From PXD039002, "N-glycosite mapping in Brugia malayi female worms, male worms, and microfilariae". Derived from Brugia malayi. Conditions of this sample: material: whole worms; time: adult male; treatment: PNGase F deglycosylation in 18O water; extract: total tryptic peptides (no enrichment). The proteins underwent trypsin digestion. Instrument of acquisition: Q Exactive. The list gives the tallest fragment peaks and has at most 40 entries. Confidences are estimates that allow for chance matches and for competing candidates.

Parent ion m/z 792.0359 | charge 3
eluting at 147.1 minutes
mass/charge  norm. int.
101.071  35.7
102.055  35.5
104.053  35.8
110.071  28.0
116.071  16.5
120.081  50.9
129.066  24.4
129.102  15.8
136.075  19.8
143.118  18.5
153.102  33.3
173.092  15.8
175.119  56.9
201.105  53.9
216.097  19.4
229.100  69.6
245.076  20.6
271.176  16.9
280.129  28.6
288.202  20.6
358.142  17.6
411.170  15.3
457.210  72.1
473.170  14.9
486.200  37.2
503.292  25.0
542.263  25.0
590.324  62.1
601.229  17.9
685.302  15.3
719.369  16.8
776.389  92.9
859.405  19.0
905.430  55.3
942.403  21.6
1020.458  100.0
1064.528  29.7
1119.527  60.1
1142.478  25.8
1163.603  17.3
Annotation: 175.119 (y1 +R), 288.202 (y2 +I), 503.292 (y4 +SQ), 590.324 (y5 +S), 719.369 (y6 +E), 776.389 (y7 +G), 905.430 (y8 +E), 1020.458 (y9 +D), 1119.527 (y10 +V), 859.405 (y15(2+)), 542.263 (b5), 1142.478 (b10), 271.176 (y2-NH3), 280.129 (b3-H2O), 411.170 (b4-H2O), 102.055 (a1), 173.092 (a2), 201.105 (internal PM-CO), 216.097 (internal SQ), 229.100 (internal PM), 245.076 (internal DE), 358.142 (internal PME), 457.210 (internal PMID), 473.170 (internal DPME), 486.200 (internal PMEQ), 685.302 (internal PMIDPM), 101.071 (imm(Q)), 104.053 (imm(M))
ID: EAPMIDPMEQIVDEGESSQIR
Estimated probability: 0.99
Chemical formula: C98H160N26O38S2; Error: +1.3 ppm; Share of listed intensity explained: 78%; Backbone bonds with an ion: 12 of 20; Protein: UNC-52/Perlecan, putative (Bm8494, A0A4E9FES7)